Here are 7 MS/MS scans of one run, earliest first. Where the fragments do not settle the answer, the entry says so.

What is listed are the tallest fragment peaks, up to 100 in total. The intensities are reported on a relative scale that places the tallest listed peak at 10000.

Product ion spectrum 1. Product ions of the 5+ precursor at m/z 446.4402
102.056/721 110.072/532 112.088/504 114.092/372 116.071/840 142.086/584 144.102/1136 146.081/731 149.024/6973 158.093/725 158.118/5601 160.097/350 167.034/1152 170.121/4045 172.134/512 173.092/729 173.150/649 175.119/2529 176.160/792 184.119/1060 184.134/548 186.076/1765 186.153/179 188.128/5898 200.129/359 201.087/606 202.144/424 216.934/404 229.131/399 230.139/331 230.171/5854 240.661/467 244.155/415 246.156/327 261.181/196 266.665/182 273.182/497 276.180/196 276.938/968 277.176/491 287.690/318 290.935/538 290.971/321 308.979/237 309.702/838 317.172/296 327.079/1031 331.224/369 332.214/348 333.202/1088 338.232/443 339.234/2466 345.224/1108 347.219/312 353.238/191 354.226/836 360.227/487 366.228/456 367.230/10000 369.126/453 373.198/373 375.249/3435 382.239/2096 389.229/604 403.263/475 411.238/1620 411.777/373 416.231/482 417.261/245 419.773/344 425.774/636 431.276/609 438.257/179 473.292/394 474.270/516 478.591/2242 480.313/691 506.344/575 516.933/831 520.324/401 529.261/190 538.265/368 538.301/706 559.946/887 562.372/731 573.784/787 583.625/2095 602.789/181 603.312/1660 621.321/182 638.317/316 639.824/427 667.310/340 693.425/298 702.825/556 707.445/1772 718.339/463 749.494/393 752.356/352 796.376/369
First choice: (tmt)-HIAEDSDRK(tmt)DEEVAR
How sure: 75%
Ion assignments:
m/z 367.230: b1
m/z 230.171: tag ion
m/z 175.119: y1
m/z 339.234: a1
m/z 478.591: y10 3+
m/z 583.625: y13 3+
m/z 603.312: y5
m/z 411.238: y8 3+
m/z 345.224: y3
m/z 184.119: b1 2+
m/z 559.946: y12 3+
m/z 516.933: y11 3+
m/z 158.093: y1-NH3
m/z 102.056: immonium E
m/z 538.301: y7 2+
m/z 480.313: b2
m/z 110.072: immonium H
m/z 474.270: y4
m/z 112.088: immonium R-NH3
m/z 240.661: b2 2+
m/z 718.339: y6
m/z 229.131: y2-NH3
m/z 373.198: y14 5+
m/z 246.156: y2
m/z 276.180: b3 2+
m/z 621.321: y14 3+

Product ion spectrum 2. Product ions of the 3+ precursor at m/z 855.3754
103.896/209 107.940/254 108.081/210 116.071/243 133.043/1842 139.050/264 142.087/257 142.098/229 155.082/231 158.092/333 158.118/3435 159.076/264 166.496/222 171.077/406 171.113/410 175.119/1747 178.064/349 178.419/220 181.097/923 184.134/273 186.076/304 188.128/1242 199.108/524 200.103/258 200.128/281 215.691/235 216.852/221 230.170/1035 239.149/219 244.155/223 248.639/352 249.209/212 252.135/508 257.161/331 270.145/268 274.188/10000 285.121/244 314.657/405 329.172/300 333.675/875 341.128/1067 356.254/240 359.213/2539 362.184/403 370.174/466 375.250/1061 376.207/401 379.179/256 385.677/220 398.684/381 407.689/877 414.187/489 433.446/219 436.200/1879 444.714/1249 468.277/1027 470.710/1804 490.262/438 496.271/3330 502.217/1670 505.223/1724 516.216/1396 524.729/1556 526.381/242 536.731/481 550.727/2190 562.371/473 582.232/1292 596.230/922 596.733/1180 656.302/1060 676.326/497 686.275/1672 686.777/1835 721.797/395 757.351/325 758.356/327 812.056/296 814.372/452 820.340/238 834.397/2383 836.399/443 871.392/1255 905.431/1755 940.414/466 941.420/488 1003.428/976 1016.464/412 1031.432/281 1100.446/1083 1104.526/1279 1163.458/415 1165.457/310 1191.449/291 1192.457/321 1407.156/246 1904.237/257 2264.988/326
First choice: (tmt)-EHC(cam)TGGC(cam)C(cam)PTAAQAGTGQ(deam)TDVR
How sure: 98%
Mods: a TMT 6/10/11-plex tag on the N-terminus, carbamidomethylation on C3, carbamidomethylation on C7, carbamidomethylation on C8 and deamidation on Q18
Theoretical neutral mass: 2563.1053 Da
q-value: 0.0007
Ion assignments:
m/z 274.188: y2
m/z 496.271: b2
m/z 359.213: b1
m/z 834.397: y8
m/z 436.200: b6 2+
m/z 133.043: immonium C(cam)
m/z 686.777: b10-H2O 2+ M+1
m/z 905.431: y9
m/z 175.119: y1
m/z 686.275: b10-H2O 2+
m/z 516.216: b7 2+
m/z 1104.526: y11
m/z 871.392: b6
m/z 596.733: b8 2+ M+1
m/z 656.302: b3
m/z 230.170: tag ion
m/z 468.277: a2
m/z 1003.428: a7
m/z 181.097: internal PT-H2O
m/z 596.230: b8 2+
m/z 407.689: b5 2+
m/z 199.108: internal PT
m/z 252.135: internal PTA-H2O
m/z 676.326: y6
m/z 370.174: b4-H2O 2+
m/z 814.372: b5
m/z 490.262: y4
m/z 1163.458: a8
m/z 1016.464: y10-NH3
m/z 171.113: internal PT-CO
m/z 721.797: b11-H2O 2+
m/z 398.684: b5-H2O 2+
m/z 248.639: b2 2+
m/z 158.092: y1-NH3
m/z 257.161: y2-NH3
m/z 757.351: b4
m/z 1192.457: b8 M+1
m/z 1191.449: b8
m/z 1031.432: b7
m/z 270.145: internal PTA
m/z 159.076: internal TG
m/z 200.103: internal AQ
m/z 379.179: b4 2+

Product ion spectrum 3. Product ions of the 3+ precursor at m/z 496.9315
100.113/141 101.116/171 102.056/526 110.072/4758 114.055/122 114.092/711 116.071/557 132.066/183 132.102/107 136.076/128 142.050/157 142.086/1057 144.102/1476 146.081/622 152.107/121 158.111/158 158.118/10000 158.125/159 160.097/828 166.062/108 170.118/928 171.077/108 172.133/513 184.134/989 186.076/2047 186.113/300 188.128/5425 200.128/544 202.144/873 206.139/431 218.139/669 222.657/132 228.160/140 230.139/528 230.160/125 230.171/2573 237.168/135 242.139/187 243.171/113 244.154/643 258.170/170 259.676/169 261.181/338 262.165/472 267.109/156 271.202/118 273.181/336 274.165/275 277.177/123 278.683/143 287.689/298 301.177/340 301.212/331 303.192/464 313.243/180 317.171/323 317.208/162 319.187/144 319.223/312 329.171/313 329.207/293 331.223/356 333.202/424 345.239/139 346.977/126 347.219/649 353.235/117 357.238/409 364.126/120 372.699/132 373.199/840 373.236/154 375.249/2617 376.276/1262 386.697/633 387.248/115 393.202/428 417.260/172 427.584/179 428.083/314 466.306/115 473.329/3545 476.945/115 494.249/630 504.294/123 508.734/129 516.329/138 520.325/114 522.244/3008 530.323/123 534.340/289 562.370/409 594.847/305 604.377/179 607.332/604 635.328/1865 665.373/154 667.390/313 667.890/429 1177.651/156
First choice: (tmt)-M(diox)EIHEDPK(tmt)
How sure: 90%
Mods: a TMT 6/10/11-plex tag on the N-terminus, dioxidation on M1 and a TMT 6/10/11-plex tag on K8
Theoretical neutral mass: 1487.7696 Da
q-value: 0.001
Ion assignments:
m/z 110.072: immonium H
m/z 473.329: y2
m/z 522.244: b2
m/z 230.171: tag ion
m/z 635.328: b3
m/z 376.276: y1
m/z 386.697: b4 2+
m/z 494.249: a2
m/z 607.332: a3
m/z 102.056: immonium E
m/z 393.202: b1
m/z 237.168: y2 2+
m/z 508.734: b6 2+

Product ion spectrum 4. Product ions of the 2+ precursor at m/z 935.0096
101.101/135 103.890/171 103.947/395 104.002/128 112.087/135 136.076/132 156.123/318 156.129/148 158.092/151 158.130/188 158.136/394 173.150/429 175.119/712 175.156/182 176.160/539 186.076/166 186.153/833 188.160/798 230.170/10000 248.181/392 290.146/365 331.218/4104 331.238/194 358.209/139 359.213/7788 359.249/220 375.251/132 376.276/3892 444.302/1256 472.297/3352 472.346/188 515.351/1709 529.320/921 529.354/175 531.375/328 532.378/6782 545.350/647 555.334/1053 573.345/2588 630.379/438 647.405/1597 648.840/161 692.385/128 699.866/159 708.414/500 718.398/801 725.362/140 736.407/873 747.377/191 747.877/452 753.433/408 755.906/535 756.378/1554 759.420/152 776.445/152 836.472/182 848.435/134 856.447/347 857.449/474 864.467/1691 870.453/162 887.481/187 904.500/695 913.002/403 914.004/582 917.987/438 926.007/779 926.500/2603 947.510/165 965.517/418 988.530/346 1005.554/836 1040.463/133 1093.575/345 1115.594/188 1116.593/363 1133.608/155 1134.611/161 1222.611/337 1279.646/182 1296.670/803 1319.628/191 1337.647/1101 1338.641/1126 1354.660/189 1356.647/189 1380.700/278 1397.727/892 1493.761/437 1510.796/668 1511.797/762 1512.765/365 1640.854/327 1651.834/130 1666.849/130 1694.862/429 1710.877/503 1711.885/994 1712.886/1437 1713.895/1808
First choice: not identified

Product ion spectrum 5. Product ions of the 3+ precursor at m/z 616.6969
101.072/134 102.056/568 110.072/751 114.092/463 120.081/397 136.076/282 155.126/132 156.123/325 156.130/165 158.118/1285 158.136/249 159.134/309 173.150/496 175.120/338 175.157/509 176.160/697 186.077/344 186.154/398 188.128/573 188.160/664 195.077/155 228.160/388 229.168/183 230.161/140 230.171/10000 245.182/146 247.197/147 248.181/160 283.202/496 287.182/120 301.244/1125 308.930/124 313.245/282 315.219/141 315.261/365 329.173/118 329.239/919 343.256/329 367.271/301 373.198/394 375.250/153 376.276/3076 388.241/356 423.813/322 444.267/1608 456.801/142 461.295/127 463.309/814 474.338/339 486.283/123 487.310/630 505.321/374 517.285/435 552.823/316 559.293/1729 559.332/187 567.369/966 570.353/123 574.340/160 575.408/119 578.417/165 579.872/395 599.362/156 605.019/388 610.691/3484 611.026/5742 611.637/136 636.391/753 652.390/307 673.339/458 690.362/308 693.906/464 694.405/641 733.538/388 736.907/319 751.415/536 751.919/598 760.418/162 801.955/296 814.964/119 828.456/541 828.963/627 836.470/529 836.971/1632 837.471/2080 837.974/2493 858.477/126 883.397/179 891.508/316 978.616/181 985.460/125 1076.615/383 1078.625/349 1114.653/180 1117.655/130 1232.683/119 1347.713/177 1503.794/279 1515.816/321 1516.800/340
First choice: unknown

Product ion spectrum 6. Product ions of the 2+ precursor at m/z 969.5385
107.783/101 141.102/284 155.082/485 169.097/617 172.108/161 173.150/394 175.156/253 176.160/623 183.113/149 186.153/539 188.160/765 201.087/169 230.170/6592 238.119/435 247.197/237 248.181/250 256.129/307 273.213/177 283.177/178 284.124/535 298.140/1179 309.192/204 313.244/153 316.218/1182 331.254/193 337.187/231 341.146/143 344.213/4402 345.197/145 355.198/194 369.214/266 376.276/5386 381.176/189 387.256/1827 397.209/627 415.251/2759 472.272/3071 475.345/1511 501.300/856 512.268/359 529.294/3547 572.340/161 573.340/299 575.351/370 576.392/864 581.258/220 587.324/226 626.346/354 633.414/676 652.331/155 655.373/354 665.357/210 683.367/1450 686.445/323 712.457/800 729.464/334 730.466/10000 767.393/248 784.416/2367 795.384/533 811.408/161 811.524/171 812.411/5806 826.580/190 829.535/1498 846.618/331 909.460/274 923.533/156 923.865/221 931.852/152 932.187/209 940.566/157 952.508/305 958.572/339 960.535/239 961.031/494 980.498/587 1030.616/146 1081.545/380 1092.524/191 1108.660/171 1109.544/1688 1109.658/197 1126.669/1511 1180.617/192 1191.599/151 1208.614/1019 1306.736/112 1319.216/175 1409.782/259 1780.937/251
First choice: (tmt)-NAGGPGEPAEVPGTVK(tmt)
How sure: 99%
Mods: a TMT 6/10/11-plex tag on the N-terminus and a TMT 6/10/11-plex tag on K16
Theoretical neutral mass: 1937.0624 Da
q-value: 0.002
Ion assignments:
m/z 730.466: y5
m/z 230.170: tag ion
m/z 812.411: b7
m/z 376.276: y1
m/z 344.213: b1
m/z 529.294: b4
m/z 472.272: b3
m/z 415.251: b2
m/z 784.416: a7
m/z 387.256: a2
m/z 1109.544: b10
m/z 475.345: y2
m/z 1126.669: y9
m/z 829.535: y6
m/z 683.367: b6
m/z 316.218: a1
m/z 298.140: internal EPA
m/z 1208.614: b11
m/z 576.392: y3
m/z 501.300: a4
m/z 712.457: y5-H2O
m/z 633.414: y4
m/z 397.209: internal PAEV
m/z 169.097: internal PA
m/z 980.498: b9
m/z 284.124: internal PGE
m/z 795.384: b7-NH3
m/z 961.031: parent-NH3 2+
m/z 155.082: internal GP
m/z 238.119: internal PGT-H2O
m/z 1081.545: a10
m/z 512.268: b4-NH3
m/z 626.346: b5
m/z 655.373: a6
m/z 958.572: y7
m/z 256.129: internal PGT
m/z 952.508: a9
m/z 141.102: internal PA-CO
m/z 909.460: b8
m/z 1409.782: y12
m/z 960.535: parent-H2O 2+
m/z 581.258: internal PGEPAE
m/z 665.357: b6-H2O
m/z 1109.658: y9-H2O M+1
m/z 355.198: internal VPGT
m/z 1180.617: a11
m/z 1092.524: b10-NH3
m/z 381.176: internal PGEP
m/z 1108.660: y9-H2O
m/z 811.524: y6-H2O
m/z 201.087: internal AE
m/z 940.566: y7-H2O
m/z 341.146: internal GPGE

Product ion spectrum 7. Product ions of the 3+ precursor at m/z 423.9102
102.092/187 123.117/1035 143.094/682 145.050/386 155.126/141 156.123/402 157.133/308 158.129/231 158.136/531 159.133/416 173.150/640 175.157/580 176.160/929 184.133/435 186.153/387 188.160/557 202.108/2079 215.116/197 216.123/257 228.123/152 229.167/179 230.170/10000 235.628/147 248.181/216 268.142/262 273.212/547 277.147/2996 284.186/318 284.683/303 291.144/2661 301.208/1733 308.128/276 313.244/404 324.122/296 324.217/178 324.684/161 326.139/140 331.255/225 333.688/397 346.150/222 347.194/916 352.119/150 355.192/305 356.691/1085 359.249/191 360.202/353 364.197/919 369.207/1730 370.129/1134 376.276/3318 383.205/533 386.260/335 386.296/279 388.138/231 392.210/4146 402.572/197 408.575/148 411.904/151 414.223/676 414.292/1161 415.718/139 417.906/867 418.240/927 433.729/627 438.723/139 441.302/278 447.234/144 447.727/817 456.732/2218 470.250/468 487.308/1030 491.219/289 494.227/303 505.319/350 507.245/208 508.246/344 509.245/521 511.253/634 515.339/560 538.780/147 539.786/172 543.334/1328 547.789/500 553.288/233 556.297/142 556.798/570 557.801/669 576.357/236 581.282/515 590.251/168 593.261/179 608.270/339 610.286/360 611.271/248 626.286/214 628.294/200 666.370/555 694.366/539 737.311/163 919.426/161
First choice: (tmt)-ALEIAEK(tmt) with a calcium ion in place of two protons (+37.947 Da); the site is not settled
How sure: 90%
Ion assignments:
m/z 230.170: tag ion
m/z 376.276: y1
m/z 301.208: b1
m/z 414.292: b2
m/z 487.308: y2-H2O
m/z 418.240: parent-H2O 3+ M+1
m/z 417.906: parent-H2O 3+
m/z 666.370: a4
m/z 273.212: a1
m/z 694.366: b4
m/z 581.282: b3
m/z 505.319: y2
m/z 386.296: a2
m/z 576.357: y3
m/z 553.288: a3
m/z 359.249: y1-NH3

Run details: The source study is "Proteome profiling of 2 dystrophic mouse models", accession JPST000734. Sample from Mus musculus. Sample conditions: strain: C57BL/6 background; material: tibialis anterior muscle; health: mixed: healthy and Duchenne muscular dystrophy models; time: 16 weeks of age; multiplexed genotypes: wild type, mdx, mdx52 (3 mice each); fraction: IEF fraction 55. The enzyme used for digestion was trypsin. Note that the data were acquired on Q Exactive with HCD fragmentation.